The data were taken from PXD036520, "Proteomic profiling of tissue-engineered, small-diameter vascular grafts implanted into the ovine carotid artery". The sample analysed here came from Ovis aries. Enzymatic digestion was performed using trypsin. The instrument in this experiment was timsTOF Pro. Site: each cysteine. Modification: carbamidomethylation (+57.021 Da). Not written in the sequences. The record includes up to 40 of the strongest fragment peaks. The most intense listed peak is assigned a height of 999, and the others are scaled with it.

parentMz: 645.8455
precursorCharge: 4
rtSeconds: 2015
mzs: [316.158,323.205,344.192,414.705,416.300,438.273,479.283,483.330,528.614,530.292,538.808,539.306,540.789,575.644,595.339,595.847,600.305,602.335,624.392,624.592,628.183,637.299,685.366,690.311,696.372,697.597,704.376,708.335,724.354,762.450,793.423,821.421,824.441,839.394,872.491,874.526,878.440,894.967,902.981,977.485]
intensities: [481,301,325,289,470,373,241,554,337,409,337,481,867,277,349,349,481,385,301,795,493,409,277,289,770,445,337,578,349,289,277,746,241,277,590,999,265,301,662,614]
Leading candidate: AVGHLDDLPGTLSDLSDLHAHKLR [fairly high]
Mods: none
Calculated monoisotopic mass: 2579.3456 Da
Explained intensity: 31%
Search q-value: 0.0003
Precursor neutral mass: 2579.353 Da
Residues whose order the peaks leave open: A1-D7, P9-L12, S13-D14, S16-D17, L18-H19, A20-H21, K22-R24
Fragment matches: y3 (416.300) | y5 (624.392) | y7 (874.526) | y9++ (538.808) | y10++ (595.339) | y12++ (696.372) | b7 (708.335) | b8 (821.421) | y9-NH3++ (530.292) | b7-H2O (690.311) | a8 (793.423)